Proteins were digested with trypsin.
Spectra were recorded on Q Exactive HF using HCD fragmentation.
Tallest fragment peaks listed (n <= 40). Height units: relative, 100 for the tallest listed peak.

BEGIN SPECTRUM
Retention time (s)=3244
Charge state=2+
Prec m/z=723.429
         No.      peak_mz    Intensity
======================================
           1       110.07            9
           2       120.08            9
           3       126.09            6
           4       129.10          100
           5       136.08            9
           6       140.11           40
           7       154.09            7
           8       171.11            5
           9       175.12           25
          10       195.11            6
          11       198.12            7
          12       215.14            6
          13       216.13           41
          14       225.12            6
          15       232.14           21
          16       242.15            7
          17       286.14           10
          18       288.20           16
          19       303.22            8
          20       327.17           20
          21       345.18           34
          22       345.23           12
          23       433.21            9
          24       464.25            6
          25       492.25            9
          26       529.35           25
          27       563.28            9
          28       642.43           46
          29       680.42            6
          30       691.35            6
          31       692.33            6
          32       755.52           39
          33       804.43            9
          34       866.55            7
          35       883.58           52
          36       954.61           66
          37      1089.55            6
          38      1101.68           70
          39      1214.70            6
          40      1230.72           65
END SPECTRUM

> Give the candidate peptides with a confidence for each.
- SKEFAQIIK(+56.03)IGR 90%

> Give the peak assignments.
Imm-F at 120.08; int IG at 171.11; y1+ at 175.12; b2-H2O+ at 198.12; b2+ at 216.13; y2+ at 232.14; int QI at 242.15; b3-H2O+ at 327.17; b3+ at 345.18; y3+ at 345.23; a4+ at 464.25; b4+ at 492.25; y4+ at 529.35; b5+ at 563.28; y5+ at 642.43; b6+ at 691.35; y6+ at 755.52; b7+ at 804.43; y7-NH3+ at 866.55; y7+ at 883.58; y8+ at 954.61; y9+ at 1101.68; y10+ at 1230.72

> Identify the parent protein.
Fumarate hydratase, mitochondrial (FH, P07954), residues 222 to 233.

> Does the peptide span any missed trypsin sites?
The missed-cleavage count is 1, with no cut after K2.